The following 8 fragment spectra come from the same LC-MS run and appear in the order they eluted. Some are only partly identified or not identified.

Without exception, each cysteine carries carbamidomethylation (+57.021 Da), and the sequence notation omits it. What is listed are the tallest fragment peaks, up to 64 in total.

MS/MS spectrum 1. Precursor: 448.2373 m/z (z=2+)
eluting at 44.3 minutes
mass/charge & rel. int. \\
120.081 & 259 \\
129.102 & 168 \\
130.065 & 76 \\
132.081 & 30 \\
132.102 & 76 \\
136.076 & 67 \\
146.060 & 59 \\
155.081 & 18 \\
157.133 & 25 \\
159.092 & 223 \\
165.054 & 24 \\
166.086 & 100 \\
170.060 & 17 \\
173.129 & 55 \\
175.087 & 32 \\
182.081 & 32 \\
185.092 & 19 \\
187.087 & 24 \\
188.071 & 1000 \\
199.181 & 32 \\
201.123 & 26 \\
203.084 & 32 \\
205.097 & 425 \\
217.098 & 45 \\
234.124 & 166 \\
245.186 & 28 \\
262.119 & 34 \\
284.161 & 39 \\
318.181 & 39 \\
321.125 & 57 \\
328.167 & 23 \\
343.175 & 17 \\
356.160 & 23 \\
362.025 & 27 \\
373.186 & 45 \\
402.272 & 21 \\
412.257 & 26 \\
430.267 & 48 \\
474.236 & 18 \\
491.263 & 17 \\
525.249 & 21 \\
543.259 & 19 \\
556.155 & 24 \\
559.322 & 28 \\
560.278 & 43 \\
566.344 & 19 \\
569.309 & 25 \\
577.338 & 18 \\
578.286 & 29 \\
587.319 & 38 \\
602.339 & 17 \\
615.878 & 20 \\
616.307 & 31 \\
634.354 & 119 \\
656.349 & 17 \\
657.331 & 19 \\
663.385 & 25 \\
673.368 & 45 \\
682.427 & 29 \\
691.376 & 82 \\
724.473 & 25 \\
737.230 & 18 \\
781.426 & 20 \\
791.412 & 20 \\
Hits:
* NFKTSLW: 90%
Mods: none
Monoisotopic mass: 894.4600 Da
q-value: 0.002
Peak identities: {"205.097": "y1 +W", "318.181": "y2 +L", "634.354": "y5 +KTS", "781.426": "y6 +F", "262.119": "b2 +NF", "491.263": "b4 +KT", "578.286": "b5 +S", "691.376": "b6 +L", "187.087": "y1-H2O", "373.186": "b3-NH3", "474.236": "b4-NH3", "560.278": "b5-H2O", "673.368": "b6-H2O", "234.124": "a2", "663.385": "a6", "430.267": "internal KTSL", "120.081": "imm F", "159.092": "imm W"}

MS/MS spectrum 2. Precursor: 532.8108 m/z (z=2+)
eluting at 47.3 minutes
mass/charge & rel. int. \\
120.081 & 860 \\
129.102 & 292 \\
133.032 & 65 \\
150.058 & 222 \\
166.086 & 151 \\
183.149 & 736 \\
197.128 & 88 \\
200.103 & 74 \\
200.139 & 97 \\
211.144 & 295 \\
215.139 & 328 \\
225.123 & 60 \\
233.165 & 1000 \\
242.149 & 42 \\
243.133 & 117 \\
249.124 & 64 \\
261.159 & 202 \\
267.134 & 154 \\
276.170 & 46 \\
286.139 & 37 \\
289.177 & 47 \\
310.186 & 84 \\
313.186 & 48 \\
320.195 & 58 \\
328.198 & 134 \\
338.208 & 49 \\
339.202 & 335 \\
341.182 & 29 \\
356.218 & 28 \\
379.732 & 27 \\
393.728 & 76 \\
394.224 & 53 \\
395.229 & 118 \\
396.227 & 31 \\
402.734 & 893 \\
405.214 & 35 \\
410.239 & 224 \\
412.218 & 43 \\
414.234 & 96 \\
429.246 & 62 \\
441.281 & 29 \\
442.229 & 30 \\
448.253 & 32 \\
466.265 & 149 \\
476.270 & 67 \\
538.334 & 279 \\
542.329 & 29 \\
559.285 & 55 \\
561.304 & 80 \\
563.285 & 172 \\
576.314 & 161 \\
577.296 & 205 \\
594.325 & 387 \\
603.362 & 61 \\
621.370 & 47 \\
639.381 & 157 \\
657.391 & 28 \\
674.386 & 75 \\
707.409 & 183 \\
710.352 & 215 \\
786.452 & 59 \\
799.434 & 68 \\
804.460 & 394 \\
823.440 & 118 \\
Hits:
* LFPIQAKTF: 99%
Mods: none
Monoisotopic mass: 1063.6066 Da
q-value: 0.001
Peak identities: {"166.086": "y1 +F", "267.134": "y2 +T", "395.229": "y3 +K", "466.265": "y4 +A", "594.325": "y5 +Q", "707.409": "y6 +I", "804.460": "y7 +P", "402.734": "y7++", "476.270": "y8++ +F", "261.159": "b2 +LF", "249.124": "y2-H2O", "448.253": "y4-H2O", "225.123": "y4-NH3++", "576.314": "y5-H2O", "577.296": "y5-NH3", "786.452": "y7-H2O", "393.728": "y7-H2O++", "394.224": "y7-NH3++", "233.165": "a2", "183.149": "internal PI-CO", "200.103": "internal QA", "200.139": "internal AK", "211.144": "internal PI", "242.149": "internal IQ", "313.186": "internal IQA", "328.198": "internal QAK", "339.202": "internal PIQ", "410.239": "internal PIQA", "429.246": "internal QAKT", "441.281": "internal IQAK", "538.334": "internal PIQAK", "639.381": "internal PIQAKT", "120.081": "imm F"}

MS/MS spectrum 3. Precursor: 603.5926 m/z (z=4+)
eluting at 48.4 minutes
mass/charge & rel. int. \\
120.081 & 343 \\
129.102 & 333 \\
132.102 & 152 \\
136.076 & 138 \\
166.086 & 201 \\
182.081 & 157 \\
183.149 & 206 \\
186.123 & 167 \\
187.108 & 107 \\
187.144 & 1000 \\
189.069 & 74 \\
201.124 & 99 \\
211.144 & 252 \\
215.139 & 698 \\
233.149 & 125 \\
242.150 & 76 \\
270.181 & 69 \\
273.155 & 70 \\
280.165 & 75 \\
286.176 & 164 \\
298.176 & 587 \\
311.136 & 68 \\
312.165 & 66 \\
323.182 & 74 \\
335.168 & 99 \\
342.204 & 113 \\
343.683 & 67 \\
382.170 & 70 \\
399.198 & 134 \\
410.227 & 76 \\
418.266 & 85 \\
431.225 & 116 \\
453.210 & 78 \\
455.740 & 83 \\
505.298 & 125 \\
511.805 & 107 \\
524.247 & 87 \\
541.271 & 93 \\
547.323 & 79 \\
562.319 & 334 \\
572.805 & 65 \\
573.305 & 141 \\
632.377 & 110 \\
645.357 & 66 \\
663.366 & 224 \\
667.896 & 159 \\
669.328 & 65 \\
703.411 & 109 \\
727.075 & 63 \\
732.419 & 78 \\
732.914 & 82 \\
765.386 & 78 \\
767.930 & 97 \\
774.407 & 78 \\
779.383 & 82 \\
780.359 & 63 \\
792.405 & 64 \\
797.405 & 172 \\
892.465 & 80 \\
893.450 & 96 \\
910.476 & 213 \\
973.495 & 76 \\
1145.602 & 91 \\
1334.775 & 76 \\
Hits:
* TLAPAIRDKLDILGAAETGSGKTL: 90%
Mods: none
Monoisotopic mass: 2410.3431 Da
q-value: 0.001
Peak identities: {"132.102": "y1 +L", "233.149": "y2 +T", "418.266": "y4 +GK", "505.298": "y5 +S", "562.319": "y6 +G", "663.366": "y7 +T", "792.405": "y8 +E", "215.139": "b2 +TL", "286.176": "b3 +A", "727.075": "b22+++", "201.124": "y4-NH3++", "645.357": "y7-H2O", "323.182": "y7-H2O++", "973.495": "y11-H2O", "187.144": "a2", "242.150": "internal LGA", "273.155": "internal SGK", "342.204": "internal LDI"}

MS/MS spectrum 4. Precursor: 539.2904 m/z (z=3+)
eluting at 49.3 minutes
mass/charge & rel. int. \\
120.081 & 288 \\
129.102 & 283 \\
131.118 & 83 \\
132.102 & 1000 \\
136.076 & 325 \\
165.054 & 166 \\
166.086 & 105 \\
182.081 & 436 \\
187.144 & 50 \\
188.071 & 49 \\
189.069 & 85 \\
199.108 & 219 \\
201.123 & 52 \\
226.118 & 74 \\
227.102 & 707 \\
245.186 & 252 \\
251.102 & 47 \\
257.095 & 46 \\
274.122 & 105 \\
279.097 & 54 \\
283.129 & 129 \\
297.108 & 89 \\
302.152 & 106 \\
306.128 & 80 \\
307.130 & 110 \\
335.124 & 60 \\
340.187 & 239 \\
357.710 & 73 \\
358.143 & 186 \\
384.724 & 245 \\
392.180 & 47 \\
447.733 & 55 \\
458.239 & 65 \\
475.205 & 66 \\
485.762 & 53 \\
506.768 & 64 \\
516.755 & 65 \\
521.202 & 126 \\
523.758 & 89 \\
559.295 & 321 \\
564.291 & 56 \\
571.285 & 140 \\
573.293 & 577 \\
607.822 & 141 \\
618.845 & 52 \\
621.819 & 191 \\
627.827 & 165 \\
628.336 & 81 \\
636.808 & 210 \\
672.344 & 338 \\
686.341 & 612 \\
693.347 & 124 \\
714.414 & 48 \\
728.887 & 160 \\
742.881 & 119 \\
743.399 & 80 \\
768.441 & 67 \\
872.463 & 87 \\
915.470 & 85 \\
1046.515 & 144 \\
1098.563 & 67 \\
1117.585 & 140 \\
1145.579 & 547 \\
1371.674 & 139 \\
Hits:
* LCEKRIDMVPELL: 99%
Mods: only the fixed ones
Monoisotopic mass: 1614.8473 Da
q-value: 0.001
Peak identities: {"132.102": "y1 +L", "245.186": "y2 +L", "274.122": "b2 +LC", "915.470": "b7", "458.239": "b7++", "1046.515": "b8 +M", "523.758": "b8++", "1145.579": "b9 +V", "573.293": "b9++", "621.819": "b10++ +P", "1371.674": "b11 +E", "686.341": "b11++", "742.881": "b12++ +L", "564.291": "b9-H2O++", "1117.585": "a9", "340.187": "internal PEL"}

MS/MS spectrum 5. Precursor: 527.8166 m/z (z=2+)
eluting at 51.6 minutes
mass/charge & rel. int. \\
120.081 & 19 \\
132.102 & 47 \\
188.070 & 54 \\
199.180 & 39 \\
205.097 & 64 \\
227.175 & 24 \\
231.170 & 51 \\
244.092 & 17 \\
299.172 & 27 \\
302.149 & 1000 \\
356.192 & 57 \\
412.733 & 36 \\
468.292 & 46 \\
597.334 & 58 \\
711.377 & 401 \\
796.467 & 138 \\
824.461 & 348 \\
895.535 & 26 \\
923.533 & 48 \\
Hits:
* RTPLENLVL: 98%
Mods: none
Monoisotopic mass: 1053.6182 Da
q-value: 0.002
Peak identities: {"132.102": "y1 +L", "231.170": "y2 +V", "468.292": "b4", "597.334": "b5 +E", "299.172": "b5++", "711.377": "b6 +N", "356.192": "b6++", "824.461": "b7 +L", "412.733": "b7++", "923.533": "b8 +V", "796.467": "a7", "895.535": "a8", "244.092": "internal EN"}

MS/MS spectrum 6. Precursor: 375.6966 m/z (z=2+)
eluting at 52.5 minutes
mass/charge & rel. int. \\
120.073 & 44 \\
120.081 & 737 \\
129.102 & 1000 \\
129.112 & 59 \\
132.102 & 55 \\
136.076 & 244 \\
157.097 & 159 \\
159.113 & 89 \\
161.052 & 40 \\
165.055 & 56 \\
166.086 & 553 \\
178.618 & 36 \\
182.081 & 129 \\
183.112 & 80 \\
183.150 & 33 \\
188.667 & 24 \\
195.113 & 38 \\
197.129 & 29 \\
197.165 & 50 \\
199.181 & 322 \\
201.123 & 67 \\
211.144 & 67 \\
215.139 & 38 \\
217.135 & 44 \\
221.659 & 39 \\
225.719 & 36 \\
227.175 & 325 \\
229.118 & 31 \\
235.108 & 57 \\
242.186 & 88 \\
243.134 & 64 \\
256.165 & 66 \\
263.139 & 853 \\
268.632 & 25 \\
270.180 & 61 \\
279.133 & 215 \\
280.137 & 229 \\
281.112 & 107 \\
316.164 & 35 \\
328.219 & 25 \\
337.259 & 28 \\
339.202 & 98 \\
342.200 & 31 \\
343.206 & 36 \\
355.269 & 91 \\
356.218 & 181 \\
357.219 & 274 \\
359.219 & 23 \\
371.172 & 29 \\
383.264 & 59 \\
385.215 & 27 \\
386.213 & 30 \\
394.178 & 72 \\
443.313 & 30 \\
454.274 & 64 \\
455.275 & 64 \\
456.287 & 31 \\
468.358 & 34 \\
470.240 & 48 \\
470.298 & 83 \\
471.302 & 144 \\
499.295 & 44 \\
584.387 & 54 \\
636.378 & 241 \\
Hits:
* GVVTMPF: 75%
Peak identities: {"166.086": "y1 +F", "263.139": "y2 +P", "394.178": "y3 +M", "157.097": "b2 +GV", "256.165": "b3 +V", "339.202": "b4-H2O", "470.240": "b5-H2O", "129.102": "a2", "183.112": "internal VT-H2O", "201.123": "internal VT", "120.081": "imm F"}

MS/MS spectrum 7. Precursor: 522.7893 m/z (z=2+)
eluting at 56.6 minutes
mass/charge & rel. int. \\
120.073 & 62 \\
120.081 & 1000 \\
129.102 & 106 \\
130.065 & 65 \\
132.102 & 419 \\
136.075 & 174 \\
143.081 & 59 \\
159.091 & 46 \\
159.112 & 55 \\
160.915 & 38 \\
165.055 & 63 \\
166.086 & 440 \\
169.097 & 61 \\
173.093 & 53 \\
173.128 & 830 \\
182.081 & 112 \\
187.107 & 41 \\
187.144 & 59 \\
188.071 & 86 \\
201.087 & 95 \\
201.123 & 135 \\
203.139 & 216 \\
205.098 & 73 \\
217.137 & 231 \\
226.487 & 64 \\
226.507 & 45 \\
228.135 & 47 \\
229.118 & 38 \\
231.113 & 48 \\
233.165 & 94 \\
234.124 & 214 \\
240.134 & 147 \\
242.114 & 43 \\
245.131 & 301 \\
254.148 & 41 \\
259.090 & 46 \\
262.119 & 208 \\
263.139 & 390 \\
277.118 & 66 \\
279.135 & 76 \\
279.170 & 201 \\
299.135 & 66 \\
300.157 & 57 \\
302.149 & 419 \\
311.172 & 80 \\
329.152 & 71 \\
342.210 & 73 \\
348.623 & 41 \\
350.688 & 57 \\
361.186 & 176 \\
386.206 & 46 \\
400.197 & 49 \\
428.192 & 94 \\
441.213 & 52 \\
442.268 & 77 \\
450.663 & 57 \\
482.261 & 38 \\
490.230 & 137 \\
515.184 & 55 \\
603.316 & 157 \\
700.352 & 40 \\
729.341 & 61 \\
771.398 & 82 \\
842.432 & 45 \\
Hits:
* NFVELPAAAL: 99%
Mods: none
Monoisotopic mass: 1043.5651 Da
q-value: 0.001
Peak identities: {"132.102": "y1 +L", "203.139": "y2 +A", "442.268": "y5 +PAA", "262.119": "b2 +NF", "361.186": "b3 +V", "490.230": "b4 +E", "603.316": "b5 +L", "771.398": "b7 +PA", "842.432": "b8 +A", "234.124": "a2", "240.134": "internal PAA", "311.172": "internal PAAA", "120.081": "imm F"}

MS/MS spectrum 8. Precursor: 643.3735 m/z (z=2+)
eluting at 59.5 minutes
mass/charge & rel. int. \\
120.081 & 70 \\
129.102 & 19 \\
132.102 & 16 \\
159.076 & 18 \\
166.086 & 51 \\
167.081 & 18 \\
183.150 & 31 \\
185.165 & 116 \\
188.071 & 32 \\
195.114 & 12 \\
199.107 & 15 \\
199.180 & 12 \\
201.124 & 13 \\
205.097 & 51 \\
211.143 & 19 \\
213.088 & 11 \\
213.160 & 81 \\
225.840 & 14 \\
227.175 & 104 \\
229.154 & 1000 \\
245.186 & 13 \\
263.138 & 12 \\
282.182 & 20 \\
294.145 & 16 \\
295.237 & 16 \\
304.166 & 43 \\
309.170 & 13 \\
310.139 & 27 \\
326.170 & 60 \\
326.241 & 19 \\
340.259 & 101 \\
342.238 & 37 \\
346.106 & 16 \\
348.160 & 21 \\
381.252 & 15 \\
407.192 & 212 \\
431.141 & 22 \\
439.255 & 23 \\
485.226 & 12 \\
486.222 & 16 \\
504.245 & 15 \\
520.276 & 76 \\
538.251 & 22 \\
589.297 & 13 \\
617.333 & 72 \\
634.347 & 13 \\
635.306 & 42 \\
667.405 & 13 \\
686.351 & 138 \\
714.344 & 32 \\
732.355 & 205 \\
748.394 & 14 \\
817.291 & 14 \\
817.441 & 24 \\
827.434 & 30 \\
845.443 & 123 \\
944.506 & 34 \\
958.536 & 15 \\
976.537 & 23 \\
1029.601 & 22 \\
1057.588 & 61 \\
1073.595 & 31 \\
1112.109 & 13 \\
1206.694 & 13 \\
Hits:
* VLPPPDPLDLPL: 95%
Mods: none
Monoisotopic mass: 1284.7329 Da
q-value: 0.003
Peak identities: {"132.102": "y1 +L", "229.154": "y2 +P", "342.238": "y3 +L", "667.405": "y6 +PLD", "976.537": "y9 +PPD", "1073.595": "y10 +P", "213.160": "b2 +VL", "944.506": "b9", "1057.588": "b10 +L", "211.143": "y2-H2O", "439.255": "y4-H2O", "958.536": "y9-H2O", "185.165": "a2", "1029.601": "a10", "195.114": "internal PP", "213.088": "internal PD", "310.139": "internal PPD", "326.170": "internal DPL", "407.192": "internal PPPD", "504.245": "internal PPPDP", "520.276": "internal PPDPL", "538.251": "internal PDPLD", "617.333": "internal PPPDPL", "635.306": "internal PPDPLD"}

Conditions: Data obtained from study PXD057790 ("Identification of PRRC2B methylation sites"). Species of origin: Homo sapiens. The study asks whether arginines in the RG-rich regions of the human RNA-binding protein PRRC2B are methylated. HA-tagged PRRC2B was immunoprecipitated from transfected HEK 293T cells, digested with chymotrypsin and analysed by LC-MS/MS to map methylated arginines. Sample conditions: strain: HEK 293T; extract: chymotrypsin digest. Proteins were subjected to digestion with chymotrypsin. Instrument: Q Exactive (fragmentation by HCD).